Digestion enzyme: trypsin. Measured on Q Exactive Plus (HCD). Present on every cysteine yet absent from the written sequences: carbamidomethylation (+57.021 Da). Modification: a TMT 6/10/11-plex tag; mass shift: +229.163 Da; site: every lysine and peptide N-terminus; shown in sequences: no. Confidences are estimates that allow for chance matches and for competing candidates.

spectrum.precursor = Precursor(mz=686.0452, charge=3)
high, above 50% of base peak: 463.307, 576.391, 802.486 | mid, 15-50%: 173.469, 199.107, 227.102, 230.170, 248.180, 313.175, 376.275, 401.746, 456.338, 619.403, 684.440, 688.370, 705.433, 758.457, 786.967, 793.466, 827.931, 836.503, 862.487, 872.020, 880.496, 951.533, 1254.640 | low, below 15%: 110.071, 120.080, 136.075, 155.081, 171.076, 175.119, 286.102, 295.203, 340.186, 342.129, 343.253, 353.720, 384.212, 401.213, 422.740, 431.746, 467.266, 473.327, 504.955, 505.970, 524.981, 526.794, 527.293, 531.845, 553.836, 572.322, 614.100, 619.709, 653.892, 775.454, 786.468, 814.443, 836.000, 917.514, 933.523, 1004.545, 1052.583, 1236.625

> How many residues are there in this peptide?
Length: 15 residues.

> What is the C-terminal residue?
Lysine [K].

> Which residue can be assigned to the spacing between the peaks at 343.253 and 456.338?
Subtraction gives 113.085, which matches the residue mass of leucine or isoleucine (L/I) (113.084).

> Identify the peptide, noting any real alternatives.
LLYSSSATSDPELSK [firm, 99%]

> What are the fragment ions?
mz,ion
136.075,imm(Y)
199.107,int PE-CO
227.102,int PE
230.170,tag ion
340.186,int PEL
342.129,int DPE
343.253,b1
376.275,y1
401.746,y5²⁺
456.338,b2
463.307,y2
576.391,y3
619.403,b3
705.433,y4
775.454,b5-H2O
793.466,b5
802.486,y5
862.487,b6-H2O
880.496,b6
917.514,y6
933.523,b7-H2O
951.533,b7
1004.545,y7
1052.583,b8
1236.625,b10-H2O
1254.640,b10

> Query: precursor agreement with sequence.
The expected m/z is 686.0453, making the error -0.2 ppm.

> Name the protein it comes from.
Letm1 RBD domain-containing protein (CTHT_0016190, G0S270, Chaetomium thermophilum), residues 82 to 96.

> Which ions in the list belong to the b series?
b1, b2, b3, b5, b6, b7, b8 and b10.

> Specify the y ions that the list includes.
y1, y2, y3, y4, y5, y6 and y7.